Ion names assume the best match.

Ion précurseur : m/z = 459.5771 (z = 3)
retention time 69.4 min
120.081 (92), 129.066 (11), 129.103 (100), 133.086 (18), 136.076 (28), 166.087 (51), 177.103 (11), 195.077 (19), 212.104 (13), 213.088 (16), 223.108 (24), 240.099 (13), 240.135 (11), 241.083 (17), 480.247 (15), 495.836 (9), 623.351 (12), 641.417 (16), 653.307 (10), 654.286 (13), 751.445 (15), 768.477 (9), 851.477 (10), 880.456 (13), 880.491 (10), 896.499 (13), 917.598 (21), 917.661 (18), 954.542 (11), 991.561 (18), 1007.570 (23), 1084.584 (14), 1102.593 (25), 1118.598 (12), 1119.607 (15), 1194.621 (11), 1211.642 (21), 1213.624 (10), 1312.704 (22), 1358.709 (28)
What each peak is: y1 +F = 166.087, y2 +G = 223.108, y4 +KE = 480.247, y8 = 991.561, b10 = 1211.642, y9-NH3 = 1102.593, b2-H2O = 240.099, b2-NH3 = 241.083, b5-H2O = 653.307, b5-NH3 = 654.286, b7-NH3 = 880.456, b8-H2O = 1007.570, b10-NH3 = 1194.621, imm F = 120.081
Match: QEQERLLKEGF
Posterior probability: 99%
Lower-ranked matches: none
Monoisotopic mass: 1375.7096 Da; Mass error: -0.1 ppm; Bond coverage: 4 of 10; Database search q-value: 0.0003; Protein's organism: Homo sapiens; Precursor neutral mass: 1375.709 Da

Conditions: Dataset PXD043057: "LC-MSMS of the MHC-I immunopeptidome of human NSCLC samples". The sample material stems from Homo sapiens. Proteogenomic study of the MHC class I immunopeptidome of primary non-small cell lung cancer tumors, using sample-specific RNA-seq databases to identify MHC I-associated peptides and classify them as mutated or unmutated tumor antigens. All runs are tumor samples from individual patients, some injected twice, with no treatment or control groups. Experimental condition: material: lung tumor tissue; clinical group: non-small cell lung carcinoma; extract: MHC class I immunoprecipitation (W6/32), eluted peptides. The peptides were measured without protease digestion. Mass spectrometer: orbitrap.